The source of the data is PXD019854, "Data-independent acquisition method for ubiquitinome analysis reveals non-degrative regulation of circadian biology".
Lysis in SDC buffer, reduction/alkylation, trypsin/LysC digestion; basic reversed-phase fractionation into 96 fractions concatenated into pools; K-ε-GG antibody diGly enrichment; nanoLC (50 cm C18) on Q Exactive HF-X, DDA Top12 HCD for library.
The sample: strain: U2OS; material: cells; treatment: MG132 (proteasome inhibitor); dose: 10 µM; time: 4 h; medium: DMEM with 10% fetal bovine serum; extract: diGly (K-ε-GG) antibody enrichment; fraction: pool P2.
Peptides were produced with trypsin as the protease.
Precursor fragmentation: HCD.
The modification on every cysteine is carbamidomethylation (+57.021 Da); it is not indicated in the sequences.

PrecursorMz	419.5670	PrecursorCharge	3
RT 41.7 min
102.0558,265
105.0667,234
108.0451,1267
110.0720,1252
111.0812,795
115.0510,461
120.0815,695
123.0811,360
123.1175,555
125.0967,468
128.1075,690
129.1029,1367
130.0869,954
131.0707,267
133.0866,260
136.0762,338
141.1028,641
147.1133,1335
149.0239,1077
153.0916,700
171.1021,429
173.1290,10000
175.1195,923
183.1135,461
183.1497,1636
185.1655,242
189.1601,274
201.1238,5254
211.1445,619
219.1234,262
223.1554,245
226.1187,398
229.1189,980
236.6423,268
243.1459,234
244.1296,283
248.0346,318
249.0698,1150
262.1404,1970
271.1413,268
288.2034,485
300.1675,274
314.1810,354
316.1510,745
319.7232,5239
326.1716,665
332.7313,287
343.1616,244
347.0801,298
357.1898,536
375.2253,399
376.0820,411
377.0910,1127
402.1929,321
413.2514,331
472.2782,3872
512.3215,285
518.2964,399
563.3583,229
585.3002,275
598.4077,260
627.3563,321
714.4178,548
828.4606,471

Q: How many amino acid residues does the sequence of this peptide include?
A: The peptide is 10 residues long.

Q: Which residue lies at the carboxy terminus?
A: Lysine, symbol K.

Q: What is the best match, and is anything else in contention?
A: SIDLNK(gg)PIDK
Match probability: 0.99

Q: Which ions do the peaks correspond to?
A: 129.1029 y1-H2O, 130.0869 y1-NH3, 147.1133 y1, 173.1290 a2, 183.1135 b2-H2O, 183.1497 int. PI-CO, 201.1238 b2, 211.1445 int. PI, 229.1189 int. ID, 236.6423 y4++, 244.1296 y2-H2O, 262.1404 y2, 316.1510 b3, 326.1716 int. PID, 343.1616 int. DLN, 357.1898 int. NK(gg), 375.2253 y3, 472.2782 y4, 585.3002 int. DLNK(gg), 714.4178 y5, 828.4606 y6

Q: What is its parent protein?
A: Dystrophia myotonica WD repeat-containing protein (DMWD, Q09019), residues 148 to 157.

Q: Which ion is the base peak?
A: The m/z 173.1290 peak is a2, meaning the first 2 residues (SI), charge 1+, minus CO.